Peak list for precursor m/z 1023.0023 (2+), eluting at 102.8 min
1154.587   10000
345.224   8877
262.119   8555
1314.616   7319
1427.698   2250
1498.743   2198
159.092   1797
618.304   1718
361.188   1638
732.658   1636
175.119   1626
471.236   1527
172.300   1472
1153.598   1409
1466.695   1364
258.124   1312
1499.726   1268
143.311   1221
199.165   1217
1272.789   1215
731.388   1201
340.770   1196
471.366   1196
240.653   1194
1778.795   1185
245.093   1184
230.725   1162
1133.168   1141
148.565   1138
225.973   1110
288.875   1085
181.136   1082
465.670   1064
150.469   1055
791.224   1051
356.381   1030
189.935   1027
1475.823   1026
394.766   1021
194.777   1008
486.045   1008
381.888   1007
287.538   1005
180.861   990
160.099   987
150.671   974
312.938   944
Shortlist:
1. FNVWALC(cam)PTGYYLN(deam)GLR: secure
Mods: carbamidomethylation on C7 and deamidation on N14 | Precursor mass error: +1.2 ppm | Order not shown by the fragments: F1-N2, P8-N14, G15-L16
Fragment ions: y1 at 175.119, y3 at 345.224, y10 at 1154.587, y11 at 1314.616, y12 at 1427.698, y13 at 1498.743, b2 at 262.119, b3 at 361.188, b5 at 618.304, b6 at 731.388, b2-NH3 at 245.093, internal WA at 258.124, internal NVWA at 471.236, immonium W at 159.092

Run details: The sample was digested using trypsin. Data were collected on Q Exactive.